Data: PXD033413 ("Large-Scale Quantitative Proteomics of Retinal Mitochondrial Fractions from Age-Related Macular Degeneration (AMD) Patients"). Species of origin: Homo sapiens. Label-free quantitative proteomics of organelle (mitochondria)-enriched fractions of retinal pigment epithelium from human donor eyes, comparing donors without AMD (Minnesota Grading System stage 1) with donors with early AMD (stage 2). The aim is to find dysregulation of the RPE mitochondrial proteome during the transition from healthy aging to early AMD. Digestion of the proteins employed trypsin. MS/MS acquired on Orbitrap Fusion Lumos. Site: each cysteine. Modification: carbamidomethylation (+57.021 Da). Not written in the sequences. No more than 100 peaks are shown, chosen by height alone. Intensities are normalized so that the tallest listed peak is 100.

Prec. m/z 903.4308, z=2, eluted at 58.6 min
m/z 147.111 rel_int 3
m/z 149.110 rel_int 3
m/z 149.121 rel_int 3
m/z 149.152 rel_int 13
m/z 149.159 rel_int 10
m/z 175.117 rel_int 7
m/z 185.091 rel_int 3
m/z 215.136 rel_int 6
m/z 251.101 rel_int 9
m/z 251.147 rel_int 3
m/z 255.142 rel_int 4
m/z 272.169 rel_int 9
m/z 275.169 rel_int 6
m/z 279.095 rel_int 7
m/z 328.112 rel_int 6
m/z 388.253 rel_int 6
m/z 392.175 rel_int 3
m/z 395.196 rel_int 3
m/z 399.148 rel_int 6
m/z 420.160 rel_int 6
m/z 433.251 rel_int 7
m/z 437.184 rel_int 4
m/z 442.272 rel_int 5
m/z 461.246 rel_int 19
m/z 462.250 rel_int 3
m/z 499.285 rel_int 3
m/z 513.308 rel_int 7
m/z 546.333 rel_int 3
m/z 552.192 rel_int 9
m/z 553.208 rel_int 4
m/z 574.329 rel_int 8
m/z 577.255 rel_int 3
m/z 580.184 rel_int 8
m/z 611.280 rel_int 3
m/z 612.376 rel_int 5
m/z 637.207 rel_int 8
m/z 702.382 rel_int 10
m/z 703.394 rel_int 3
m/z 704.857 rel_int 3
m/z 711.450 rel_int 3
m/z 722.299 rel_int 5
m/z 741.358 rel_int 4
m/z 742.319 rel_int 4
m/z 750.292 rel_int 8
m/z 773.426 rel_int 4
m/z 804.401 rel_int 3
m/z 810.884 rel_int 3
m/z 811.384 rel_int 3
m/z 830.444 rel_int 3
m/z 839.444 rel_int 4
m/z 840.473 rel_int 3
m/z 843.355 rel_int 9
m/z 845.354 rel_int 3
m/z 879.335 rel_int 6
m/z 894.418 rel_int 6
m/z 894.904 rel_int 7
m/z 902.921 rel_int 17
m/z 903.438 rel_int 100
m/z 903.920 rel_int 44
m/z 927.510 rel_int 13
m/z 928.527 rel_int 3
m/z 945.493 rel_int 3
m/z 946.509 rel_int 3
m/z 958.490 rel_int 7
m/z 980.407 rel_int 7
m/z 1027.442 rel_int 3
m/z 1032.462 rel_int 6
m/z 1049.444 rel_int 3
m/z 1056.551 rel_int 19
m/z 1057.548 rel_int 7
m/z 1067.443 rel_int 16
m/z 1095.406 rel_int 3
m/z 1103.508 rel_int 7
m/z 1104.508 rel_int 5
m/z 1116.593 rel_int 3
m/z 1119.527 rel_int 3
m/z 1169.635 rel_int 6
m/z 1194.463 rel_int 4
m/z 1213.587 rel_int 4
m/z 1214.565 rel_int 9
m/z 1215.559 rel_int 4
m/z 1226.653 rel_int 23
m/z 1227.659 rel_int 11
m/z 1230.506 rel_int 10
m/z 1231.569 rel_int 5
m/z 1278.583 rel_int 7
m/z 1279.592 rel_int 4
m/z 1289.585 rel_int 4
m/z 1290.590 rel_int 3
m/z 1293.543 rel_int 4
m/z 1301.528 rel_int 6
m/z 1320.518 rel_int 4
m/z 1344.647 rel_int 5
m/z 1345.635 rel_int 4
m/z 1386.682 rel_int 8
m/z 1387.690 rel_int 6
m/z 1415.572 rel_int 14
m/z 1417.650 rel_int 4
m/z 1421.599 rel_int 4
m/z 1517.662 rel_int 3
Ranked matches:
#1 GQD[Dehydrated]HCGIESEVVAGIPR (confidence 90%)
Modifications: dehydration on D3 | Precursor error: -3.1 ppm | Share of listed intensity explained: 30% | Backbone bonds with an ion: 14 of 16
Fragment annotation: 175.12: y1+ | 255.14: y2-NH3+ | 272.17: y2+ | 420.16: b4+ | 442.27: y4+ | 513.31: y5+ | 552.19: a5+ | 580.18: b5+ | 612.38: y6+ | 637.21: b6+ | 711.45: y7+ | 722.30: a7+ | 750.29: b7+ | 810.88: y15++ | 811.38: y15++ isotope | 840.47: y8+ | 879.34: b8+ | 894.42: prec-H2O++ | 894.90: prec-NH3++ | 927.51: y9+ | 1056.55: y10+ | 1057.55: y10+ isotope | 1095.41: b10+ | 1169.64: y11+ | 1194.46: b11+ | 1226.65: y12+ | 1227.66: y12+ isotope | 1293.54: b12+ | 1386.68: y13+ | 1387.69: y13+ isotope | 1421.60: b14+ | 1517.66: b15-NH3+